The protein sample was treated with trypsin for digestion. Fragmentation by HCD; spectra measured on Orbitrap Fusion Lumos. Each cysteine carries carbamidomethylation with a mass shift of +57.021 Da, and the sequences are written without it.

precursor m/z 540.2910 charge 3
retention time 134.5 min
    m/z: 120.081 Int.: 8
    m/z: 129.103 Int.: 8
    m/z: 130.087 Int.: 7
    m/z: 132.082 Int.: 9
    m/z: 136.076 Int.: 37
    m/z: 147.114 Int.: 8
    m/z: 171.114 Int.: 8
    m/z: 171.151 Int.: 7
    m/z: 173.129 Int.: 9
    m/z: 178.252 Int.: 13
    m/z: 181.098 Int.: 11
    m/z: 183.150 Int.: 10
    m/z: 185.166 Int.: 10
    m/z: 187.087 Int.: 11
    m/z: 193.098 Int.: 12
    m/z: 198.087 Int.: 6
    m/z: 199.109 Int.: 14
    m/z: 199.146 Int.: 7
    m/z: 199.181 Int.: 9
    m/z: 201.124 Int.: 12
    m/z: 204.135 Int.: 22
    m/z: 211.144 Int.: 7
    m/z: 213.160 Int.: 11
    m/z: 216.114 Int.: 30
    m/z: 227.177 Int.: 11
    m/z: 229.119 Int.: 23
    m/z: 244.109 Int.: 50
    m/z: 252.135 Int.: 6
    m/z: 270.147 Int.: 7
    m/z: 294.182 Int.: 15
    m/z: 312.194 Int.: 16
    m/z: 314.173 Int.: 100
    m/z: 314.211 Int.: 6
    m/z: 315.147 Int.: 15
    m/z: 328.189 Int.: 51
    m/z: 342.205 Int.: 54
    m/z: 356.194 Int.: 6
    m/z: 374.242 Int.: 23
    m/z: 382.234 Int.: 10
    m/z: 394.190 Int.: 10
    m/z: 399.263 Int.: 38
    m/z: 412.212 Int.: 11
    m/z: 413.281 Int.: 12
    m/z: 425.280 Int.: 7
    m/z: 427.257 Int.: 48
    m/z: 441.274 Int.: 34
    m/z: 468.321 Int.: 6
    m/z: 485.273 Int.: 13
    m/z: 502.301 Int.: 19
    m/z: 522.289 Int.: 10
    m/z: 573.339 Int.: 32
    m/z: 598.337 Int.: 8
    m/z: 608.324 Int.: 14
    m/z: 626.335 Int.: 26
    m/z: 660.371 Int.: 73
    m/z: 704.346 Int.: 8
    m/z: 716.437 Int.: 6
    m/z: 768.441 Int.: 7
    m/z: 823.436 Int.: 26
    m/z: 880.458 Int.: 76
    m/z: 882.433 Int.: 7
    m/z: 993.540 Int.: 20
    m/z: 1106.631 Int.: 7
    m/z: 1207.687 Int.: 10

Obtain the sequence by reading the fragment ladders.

For the precursor at m/z 540.2910 in charge state 3+, the neutral mass is 1617.851 Da.

y series from the C-terminal end, starting value H2O + H+ (19.018):
y1 147.114: +128.096 = K
y2 204.135: +57.021 = G
y4 374.242: +170.107 = a mass that would fit A + V, or G + L/I
y5 502.301: +128.059 = Q
y6 573.339: +71.038 = A
y7 660.371: +87.032 = S
y8 823.436: +163.065 = Y
y9 880.458: +57.022 = G
y10 993.540: +113.082 = L/I
y11 1106.631: +113.091 = L/I
y12 1207.687: +101.056 = T
The last y ion falls 411.17 short of MH+, which corresponds to a stretch of undetermined residues

Here is the b series, read from the N-terminus and starting from a proton (1.007):
b2 244.109: +243.102 = a mass that would fit D + Q, or E + N, or G + W
b3 315.147: +71.038 = A
b ion 626.335: +311.188 = a stretch of undetermined residues

From b 315.147, y 1207.687 and the neutral mass: 97.03 = P

Partial sequence: {243.102}APTLLGYSAQ{170.107}GK. Each L may be isoleucine.

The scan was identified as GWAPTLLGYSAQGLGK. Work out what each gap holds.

243.102: GW, 243.101 by calculation
170.107: GL, 170.106 by calculation
Whole peptide: calculated 1617.851 Da, measured 1617.851.

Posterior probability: 99%
Peak annotations: 147.114: y1 +K, 204.135: y2 +G, 374.242: y4 +GL, 502.301: y5 +Q, 573.339: y6 +A, 660.371: y7 +S, 823.436: y8 +Y, 880.458: y9 +G, 993.540: y10 +L, 1106.631: y11 +L, 1207.687: y12 +T, 244.109: b2 +GW, 315.147: b3 +A, 626.335: b6 +PTL, 129.103: y1-H2O, 130.087: y1-NH3, 485.273: y5-NH3, 394.190: b4-H2O, 608.324: b6-H2O, 216.114: a2, 598.337: a6, 171.114: internal LG, 181.098: internal PT-H2O, 199.109: internal PT, 199.181: internal LL-CO, 227.177: internal LL, 252.135: internal APT-H2O, 270.147: internal APT, 294.182: internal PTL-H2O, 312.194: internal PTL, 356.194: internal QGLG, 425.280: internal PTLL, 136.076: imm. Y